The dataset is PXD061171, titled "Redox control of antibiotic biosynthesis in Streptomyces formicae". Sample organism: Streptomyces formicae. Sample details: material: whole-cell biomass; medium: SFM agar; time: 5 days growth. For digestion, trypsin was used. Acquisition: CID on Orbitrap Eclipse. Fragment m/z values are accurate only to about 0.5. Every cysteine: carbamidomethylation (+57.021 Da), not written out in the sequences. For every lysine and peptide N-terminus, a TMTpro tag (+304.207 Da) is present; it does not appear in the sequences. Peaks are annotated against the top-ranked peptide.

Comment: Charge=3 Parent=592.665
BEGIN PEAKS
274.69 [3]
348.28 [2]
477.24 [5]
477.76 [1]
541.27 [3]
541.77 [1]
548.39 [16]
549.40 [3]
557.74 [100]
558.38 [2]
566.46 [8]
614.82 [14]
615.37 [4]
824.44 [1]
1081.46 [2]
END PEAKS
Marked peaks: 548.39 y2+ +PK; 274.69 y2++; 824.44 b5+; 1081.46 b7+ +EQ; 614.82 b8++ +F; 549.40 y2+ isotope
Sequence: SVADFEQFPK (prob. 90%)
Modified residues: only the fixed ones | Elemental formula: C70[13C]14H128N14[15N]4O23 | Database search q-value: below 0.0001 | Protein: Catalyzes the cleavage of p-aminobenzoyl-glutamate to p-aminobenzoate and glutamate, subunit A (KY5_0868, A0A291Q315) | Protein's organism: Streptomyces formicae | Observed mass: 1774.973 Da | Order not fixed by the main ion series: S1-F5, E6-Q7, P9-K10